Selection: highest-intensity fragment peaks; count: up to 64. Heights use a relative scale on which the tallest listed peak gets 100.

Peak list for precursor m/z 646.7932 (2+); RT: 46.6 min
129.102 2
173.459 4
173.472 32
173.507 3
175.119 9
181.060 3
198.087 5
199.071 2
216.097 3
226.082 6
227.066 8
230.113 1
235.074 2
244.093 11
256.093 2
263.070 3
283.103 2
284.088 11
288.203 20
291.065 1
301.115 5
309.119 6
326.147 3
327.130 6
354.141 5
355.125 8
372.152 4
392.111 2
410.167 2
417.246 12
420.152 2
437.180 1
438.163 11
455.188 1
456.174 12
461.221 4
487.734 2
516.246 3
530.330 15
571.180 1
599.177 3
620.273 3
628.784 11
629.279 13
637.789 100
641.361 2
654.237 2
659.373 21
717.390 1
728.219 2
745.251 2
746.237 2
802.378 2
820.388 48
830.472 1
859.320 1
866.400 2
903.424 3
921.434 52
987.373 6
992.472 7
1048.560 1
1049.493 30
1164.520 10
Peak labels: [(637.789, "precursor-H2O 2+"), (921.434, "y7"), (820.388, "y6"), (1049.493, "y9"), (659.373, "y5"), (288.203, "y2"), (530.330, "y4"), (417.246, "y3"), (456.174, "b5-NH3"), (244.093, "b2"), (284.088, "b3-NH3"), (1164.520, "y10"), (175.119, "y1"), (227.066, "b2-NH3"), (355.125, "b4-NH3"), (992.472, "y8"), (987.373, "b9-H2O"), (226.082, "b2-H2O"), (354.141, "b4-H2O"), (301.115, "b3"), (461.221, "y7 2+"), (372.152, "b4"), (216.097, "a2"), (903.424, "y7-H2O"), (263.070, "int(TC[Carboxymethyl])"), (516.246, "y9-H2O 2+"), (802.378, "y6-H2O"), (641.361, "y5-H2O"), (235.074, "int(TC[Carboxymethyl]-CO)"), (392.111, "int(TC[Carboxymethyl]E)"), (487.734, "y8-H2O 2+"), (745.251, "b7-H2O"), (283.103, "b3-H2O"), (746.237, "b7-NH3"), (455.188, "b5-H2O"), (859.320, "b8-NH3"), (291.065, "int(C[Carboxymethyl]E)"), (230.113, "int(GAT)")]
Proposed sequence: QDGATC[Carboxymethyl]ELEIR (prob. 99%)
Formula: C51H85N15O22S; Share of listed intensity explained: 77%; Bonds covered: 10 of 10; Order not fixed by the main ion series: none

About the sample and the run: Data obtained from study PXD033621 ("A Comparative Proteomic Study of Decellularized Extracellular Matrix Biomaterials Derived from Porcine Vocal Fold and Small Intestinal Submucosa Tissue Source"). The sample was sourced from Sus scrofa. Experimental condition: material: vocal fold; treatment: native (not decellularized). Proteins were digested with trypsin. Acquired on Orbitrap Fusion.